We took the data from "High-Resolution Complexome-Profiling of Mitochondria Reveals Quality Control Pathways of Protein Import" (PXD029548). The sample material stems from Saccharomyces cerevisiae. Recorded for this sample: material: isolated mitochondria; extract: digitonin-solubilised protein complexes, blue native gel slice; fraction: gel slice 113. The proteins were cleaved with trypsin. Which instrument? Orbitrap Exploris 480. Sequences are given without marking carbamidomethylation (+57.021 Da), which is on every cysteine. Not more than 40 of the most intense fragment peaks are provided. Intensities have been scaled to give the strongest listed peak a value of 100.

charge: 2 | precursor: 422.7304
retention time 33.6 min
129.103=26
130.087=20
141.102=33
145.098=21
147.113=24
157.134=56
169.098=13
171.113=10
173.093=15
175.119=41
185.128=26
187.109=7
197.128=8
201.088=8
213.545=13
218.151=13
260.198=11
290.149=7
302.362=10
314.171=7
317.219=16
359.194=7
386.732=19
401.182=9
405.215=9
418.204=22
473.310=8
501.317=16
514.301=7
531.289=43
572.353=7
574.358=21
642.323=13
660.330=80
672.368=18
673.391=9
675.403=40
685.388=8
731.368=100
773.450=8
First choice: IAEIQDR
Estimated confidence: 0.99
Not ruled out: n/a
Elemental formula: C35H61N11O13; Theoretical neutral mass: 843.4450 Da; Share of listed intensity explained: 52%; Bonds covered: 6 of 6; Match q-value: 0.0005; From protein: Heat shock protein 78, mitochondrial (HSP78, P33416); Residues: 719-725; Taxon: Saccharomyces cerevisiae; Observed mass: 843.446 Da; Stretches of unproven order: none
Explained peaks:
129.103=26 "unknown"
130.087=20 "unknown"
141.102=33 "unknown"
145.098=21 "unknown"
147.113=24 "unknown"
157.134=56 "a2"
169.098=13 "unknown"
171.113=10 "unknown"
173.093=15 "int(AE-CO)"
175.119=41 "y1"
185.128=26 "b2"
187.109=7 "unknown"
197.128=8 "unknown"
201.088=8 "int(AE)"
213.545=13 "unknown"
218.151=13 "unknown"
260.198=11 "unknown"
290.149=7 "y2"
302.362=10 "unknown"
314.171=7 "b3"
317.219=16 "unknown"
359.194=7 "unknown"
386.732=19 "unknown"
401.182=9 "y3-NH3"
405.215=9 "unknown"
418.204=22 "y3"
473.310=8 "unknown"
501.317=16 "unknown"
514.301=7 "unknown"
531.289=43 "y4"
572.353=7 "unknown"
574.358=21 "unknown"
642.323=13 "y5-H2O"
660.330=80 "y5"
672.368=18 "unknown"
673.391=9 "unknown"
675.403=40 "unknown"
685.388=8 "unknown"
731.368=100 "y6"
773.450=8 "unknown"